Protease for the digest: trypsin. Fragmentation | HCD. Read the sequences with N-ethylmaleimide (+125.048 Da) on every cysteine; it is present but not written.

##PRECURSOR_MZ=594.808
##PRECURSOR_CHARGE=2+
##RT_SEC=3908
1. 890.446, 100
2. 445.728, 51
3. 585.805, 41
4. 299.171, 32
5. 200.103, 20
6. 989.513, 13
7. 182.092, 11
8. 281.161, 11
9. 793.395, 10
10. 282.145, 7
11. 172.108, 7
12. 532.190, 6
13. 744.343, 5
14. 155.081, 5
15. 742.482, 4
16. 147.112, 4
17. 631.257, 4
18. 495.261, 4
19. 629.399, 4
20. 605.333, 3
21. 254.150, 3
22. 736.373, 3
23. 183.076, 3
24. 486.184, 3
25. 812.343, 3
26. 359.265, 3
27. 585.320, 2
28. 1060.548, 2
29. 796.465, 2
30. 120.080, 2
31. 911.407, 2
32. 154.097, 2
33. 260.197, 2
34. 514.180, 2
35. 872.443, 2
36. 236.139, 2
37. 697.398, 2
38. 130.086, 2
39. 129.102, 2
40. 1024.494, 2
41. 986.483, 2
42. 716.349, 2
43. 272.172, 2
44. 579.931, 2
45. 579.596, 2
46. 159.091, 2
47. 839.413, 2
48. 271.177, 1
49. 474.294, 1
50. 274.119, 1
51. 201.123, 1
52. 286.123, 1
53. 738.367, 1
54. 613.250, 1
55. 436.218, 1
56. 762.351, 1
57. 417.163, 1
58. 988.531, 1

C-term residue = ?
K, lysine.

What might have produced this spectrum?
QAVPGMMDVLK (almost certain)

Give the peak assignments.
y1-H2O = 129.102, y1-NH3 = 130.086, y1 = 147.112, internal-PG = 155.081, a2 = 172.108, b2-H2O = 182.092, b2-NH3 = 183.076, b2 = 200.103, internal-VPG = 254.150, y2 = 260.197, a3 = 271.177, b3-H2O = 281.161, b3-NH3 = 282.145, internal-PGM = 286.123, b3 = 299.171, y3 = 359.265, internal-PGMM = 417.163, b5-NH3 = 436.218, y8 2+ = 445.728, y4 = 474.294, y9 2+ = 495.261, internal-PGMMD = 532.190, p-H2O 2+ = 585.805, y5 = 605.333, internal-PGMMDV = 631.257, y6 = 736.373, y7 = 793.395, b8-H2O = 812.343, y8-H2O = 872.443, y8 = 890.446, b9-H2O = 911.407, y9 = 989.513, b10-H2O = 1024.494, y10 = 1060.548

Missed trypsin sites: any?
Missed sites: 0.